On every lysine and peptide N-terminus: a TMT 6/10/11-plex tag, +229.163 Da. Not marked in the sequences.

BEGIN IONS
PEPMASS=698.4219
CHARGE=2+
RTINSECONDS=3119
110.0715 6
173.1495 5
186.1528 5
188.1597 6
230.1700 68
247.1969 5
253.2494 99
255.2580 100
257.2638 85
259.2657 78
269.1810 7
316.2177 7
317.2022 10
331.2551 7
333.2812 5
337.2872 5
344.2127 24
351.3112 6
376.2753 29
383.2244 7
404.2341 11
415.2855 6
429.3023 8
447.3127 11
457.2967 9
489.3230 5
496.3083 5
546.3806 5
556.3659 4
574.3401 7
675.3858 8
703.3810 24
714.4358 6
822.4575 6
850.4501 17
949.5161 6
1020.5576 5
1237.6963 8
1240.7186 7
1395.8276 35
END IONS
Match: SSLGEFVAK
How sure: probable
Molecular formula: C58[13C]8H108N12[15N]2O18
Precursor error: +8.4 ppm
Explained intensity: 34%
Backbone bonds with an ion: 7 of 8
Source protein: Glutaredoxin-C4 (KIW84_013931, A0A9D5GYG8)
Position in protein: 30-38
Species: Pisum sativum
Precursor neutral mass: 1394.829 Da
Peptide ends: one end was not made by the enzyme
Residues whose order the peaks leave open: L3-G4
Annotation:
mz,ion
230.1700,intact tag
1395.8276,prec
376.2753,y1
703.3810,b5
850.4501,b6
447.3127,y2
404.2341,b2
317.2022,b1
429.3023,y2-H2O
675.3858,a5
574.3401,b4
949.5161,b7
822.4575,a6
546.3806,y3
489.3230,a3
1020.5576,b8

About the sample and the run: The material is from Lathyrus oleraceus subsp. oleraceus. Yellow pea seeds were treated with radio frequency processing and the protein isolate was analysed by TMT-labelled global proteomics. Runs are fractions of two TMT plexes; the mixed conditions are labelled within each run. Protein isolate from pea seeds, TMT labelling, fractionation into 8 fractions per plex, LC-MS/MS on Q Exactive. Conditions of this sample: material: seed protein isolate. Proteins were proteolysed with trypsin. Data acquired on Q Exactive.